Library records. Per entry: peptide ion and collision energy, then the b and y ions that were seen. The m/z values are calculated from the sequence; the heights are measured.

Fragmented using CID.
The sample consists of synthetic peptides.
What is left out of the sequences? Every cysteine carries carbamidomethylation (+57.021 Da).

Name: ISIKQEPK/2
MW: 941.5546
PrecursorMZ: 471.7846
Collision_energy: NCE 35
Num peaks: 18
147.113 3 y(1)
201.123 9 b(2)
244.166 72 y(2)
285.684 1 b(5)^2+
314.207 1 b(3)
315.184 2 y(5)^2+
371.727 46 y(6)^2+
373.208 2 y(3)
398.732 2 b(7)^2+
415.243 100 y(7)^2+
442.302 5 b(4)
501.267 18 y(4)
570.361 6 b(5)
629.362 33 y(5)
699.404 78 b(6)
742.446 30 y(6)
796.456 3 b(7)
829.478 13 y(7)

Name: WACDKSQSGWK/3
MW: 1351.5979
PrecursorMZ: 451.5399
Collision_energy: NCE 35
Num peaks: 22
147.113 2 y(1)
239.126 2 y(4)^2+
258.124 13 b(2)
303.156 4 y(5)^2+
331.142 2 b(5)^2+
333.192 2 y(2)
346.672 8 y(6)^2+
374.658 2 b(6)^2+
390.214 11 y(3)
410.719 5 y(7)^2+
418.154 4 b(3)
438.687 6 b(7)^2+
468.233 29 y(8)^2+
477.246 35 y(4)
533.181 3 b(4)
548.248 93 y(9)^2+
583.767 100 y(10)^2+
603.753 7 b(10)^2+
605.304 9 y(5)
661.276 1 b(5)
692.336 9 y(6)
748.308 3 b(6)

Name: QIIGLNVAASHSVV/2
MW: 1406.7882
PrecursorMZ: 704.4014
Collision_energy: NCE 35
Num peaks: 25
242.150 13 b(2)
355.234 13 b(3)
412.255 6 b(4)
441.246 10 y(4)
525.340 23 b(5)
528.278 26 y(5)
552.812 16 b(11)^2+
583.830 26 y(12)^2+
596.328 35 b(12)^2+
599.315 35 y(6)
639.382 10 b(6)
640.372 3 y(13)^2+
645.862 100 b(13)^2+
670.352 55 y(7)
738.451 19 b(7)
769.420 19 y(8)
809.488 13 b(8)
880.525 13 b(9)
883.463 61 y(9)
967.557 3 b(10)
996.547 10 y(10)
1053.569 65 y(11)
1104.616 3 b(11)
1166.653 68 y(12)
1191.648 3 b(12)

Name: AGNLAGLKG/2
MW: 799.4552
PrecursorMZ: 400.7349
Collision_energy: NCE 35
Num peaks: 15
129.066 20 b(2)
204.134 19 y(2)
243.109 7 b(3)
279.684 5 y(6)^2+
317.218 3 y(3)
336.706 4 y(7)^2+
356.193 40 b(4)
363.219 100 b(8)^2+
365.216 7 y(8)^2+
374.240 27 y(4)
427.230 20 b(5)
445.277 29 y(5)
484.251 6 b(6)
558.361 4 y(6)
597.336 16 b(7)

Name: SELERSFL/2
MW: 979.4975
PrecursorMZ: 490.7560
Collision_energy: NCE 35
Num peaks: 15
217.082 50 b(2)
261.655 13 y(4)^2+
279.170 8 y(2)
330.166 12 b(3)
366.202 3 y(3)
382.719 21 y(6)^2+
425.209 38 b(7)^2+
447.240 3 y(7)^2+
459.209 10 b(4)
522.303 16 y(4)
615.310 12 b(5)
651.346 39 y(5)
702.342 12 b(6)
764.430 100 y(6)
849.410 48 b(7)

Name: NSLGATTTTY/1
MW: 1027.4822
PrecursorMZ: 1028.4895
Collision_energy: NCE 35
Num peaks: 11
443.225 9 b(5)
485.224 5 y(4)
544.273 32 b(6)
586.272 34 y(5)
645.320 27 b(7)
657.309 11 y(6)
714.330 41 y(7)
746.368 59 b(8)
827.415 70 y(8)
847.416 100 b(9)
914.447 25 y(9)

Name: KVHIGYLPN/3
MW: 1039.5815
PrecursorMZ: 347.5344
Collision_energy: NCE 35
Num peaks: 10
133.061 11 y(1)
228.171 1 b(2)
230.114 14 y(2)
268.171 1 b(5)^2+
406.245 100 b(7)^2+
407.216 57 y(7)^2+
454.771 79 b(8)^2+
456.751 1 y(8)^2+
563.282 1 y(5)
698.398 1 b(6)

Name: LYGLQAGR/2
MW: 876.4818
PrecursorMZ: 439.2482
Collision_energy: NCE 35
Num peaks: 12
232.140 3 y(2)
277.155 25 b(2)
303.178 8 y(3)
334.176 9 b(3)
382.706 6 y(7)^2+
431.236 19 y(4)
447.260 2 b(4)
544.320 4 y(5)
575.319 4 b(5)
601.342 100 y(6)
646.356 2 b(6)
764.405 6 y(7)

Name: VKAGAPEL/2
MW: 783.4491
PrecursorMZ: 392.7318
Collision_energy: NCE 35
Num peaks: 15
132.102 26 y(1)
228.171 47 b(2)
261.145 3 y(2)
262.663 4 b(6)^2+
299.208 5 b(3)
327.184 31 b(7)^2+
356.229 17 b(4)
358.197 93 y(3)
427.266 58 b(5)
429.234 10 y(4)
486.256 3 y(5)
524.319 11 b(6)
557.293 87 y(6)
653.362 100 b(7)
685.388 14 y(7)

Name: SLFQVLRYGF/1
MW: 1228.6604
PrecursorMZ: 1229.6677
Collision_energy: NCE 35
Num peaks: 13
386.171 2 y(3)
476.250 2 b(4)
542.272 8 y(4)
575.319 17 b(5)
655.356 7 y(5)
688.403 12 b(6)
754.425 8 y(6)
844.504 67 b(7)
882.483 9 y(7)
1007.567 21 b(8)
1029.552 16 y(8)
1064.589 100 b(9)
1142.636 2 y(9)